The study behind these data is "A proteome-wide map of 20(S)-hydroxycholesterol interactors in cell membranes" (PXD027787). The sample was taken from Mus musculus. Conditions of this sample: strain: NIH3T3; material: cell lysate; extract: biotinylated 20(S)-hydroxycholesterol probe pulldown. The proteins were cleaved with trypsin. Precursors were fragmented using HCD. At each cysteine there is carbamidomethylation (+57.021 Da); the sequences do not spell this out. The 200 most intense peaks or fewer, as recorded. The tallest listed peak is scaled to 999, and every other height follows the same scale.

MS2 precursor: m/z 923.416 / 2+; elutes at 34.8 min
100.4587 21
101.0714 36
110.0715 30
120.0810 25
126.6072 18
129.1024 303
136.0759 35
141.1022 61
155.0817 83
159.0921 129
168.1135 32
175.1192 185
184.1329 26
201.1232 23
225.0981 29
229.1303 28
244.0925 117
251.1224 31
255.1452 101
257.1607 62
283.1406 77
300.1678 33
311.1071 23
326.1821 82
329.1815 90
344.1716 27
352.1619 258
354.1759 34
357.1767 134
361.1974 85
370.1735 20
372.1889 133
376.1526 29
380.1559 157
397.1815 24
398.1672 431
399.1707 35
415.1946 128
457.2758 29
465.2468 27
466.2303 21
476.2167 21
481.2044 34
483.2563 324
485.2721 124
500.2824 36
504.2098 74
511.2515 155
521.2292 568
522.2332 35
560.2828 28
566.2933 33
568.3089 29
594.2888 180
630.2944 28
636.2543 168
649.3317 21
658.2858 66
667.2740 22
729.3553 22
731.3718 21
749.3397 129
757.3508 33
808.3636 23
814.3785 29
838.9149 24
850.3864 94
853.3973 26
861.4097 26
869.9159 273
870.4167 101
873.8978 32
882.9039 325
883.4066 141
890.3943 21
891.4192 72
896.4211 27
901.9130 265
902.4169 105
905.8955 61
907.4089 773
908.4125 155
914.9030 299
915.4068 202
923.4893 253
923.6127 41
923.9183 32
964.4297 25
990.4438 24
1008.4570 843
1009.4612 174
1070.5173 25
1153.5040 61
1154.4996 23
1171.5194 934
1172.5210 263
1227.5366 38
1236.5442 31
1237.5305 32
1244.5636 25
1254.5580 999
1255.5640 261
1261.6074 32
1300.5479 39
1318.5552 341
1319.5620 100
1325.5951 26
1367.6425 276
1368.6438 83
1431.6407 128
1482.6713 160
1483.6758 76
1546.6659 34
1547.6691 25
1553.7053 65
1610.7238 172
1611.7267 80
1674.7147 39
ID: (+43.01)-KGADIM(+15.99)YTGTLDCWR (90%)
Modified residues: carbamylation on the N-terminus and oxidation on M6 | Elemental formula: C78H120N22O26S2 | Theoretical neutral mass: 1844.8186 Da | Share of listed intensity explained: 67% | Bonds covered: 14 of 14 | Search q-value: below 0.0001 | Neutral mass: 1844.817 Da
Peak labels: 136.0759 imm(Y), 159.0921 imm(W), 175.1192 y1, 229.1303 b2, 244.0925 internal GAD, 283.1406 b3-NH3, 300.1678 b3, 311.1071 internal M(+15.99)Y, 344.1716 y2-NH3, 357.1767 internal GADI, 361.1974 y2, 376.1526 internal DIM(+15.99), 397.1815 b4-H2O, 398.1672 b4-NH3, 399.1707 b4-NH3 iso1, 415.1946 b4, 511.2515 b5-NH3, 521.2292 y3, 522.2332 y3 iso1, 636.2543 y4, 658.2858 b6-NH3, 749.3397 y5, 850.3864 y6, 891.4192 precursor-CH4SO++, 907.4089 y7, 908.4125 y7 iso1, 914.9030 precursor-NH3++, 915.4068 precursor-NH3++ iso1, 990.4438 y8-H2O, 1008.4570 y8, 1009.4612 y8 iso1, 1153.5040 y9-H2O, 1154.4996 y9-H2O iso1, 1171.5194 y9, 1172.5210 y9 iso1, 1254.5580 y10-CH4SO, 1255.5640 y10-CH4SO iso1, 1261.6074 b12-CH4SO, 1300.5479 y10-H2O, 1318.5552 y10, 1319.5620 y10 iso1, 1325.5951 b12, 1367.6425 y11-CH4SO, 1368.6438 y11-CH4SO iso1, 1431.6407 y11, 1482.6713 y12-CH4SO, 1483.6758 y12-CH4SO iso1, 1546.6659 y12, 1547.6691 y12 iso1, 1553.7053 y13-CH4SO, 1610.7238 y14-CH4SO, 1611.7267 y14-CH4SO iso1, 1674.7147 y14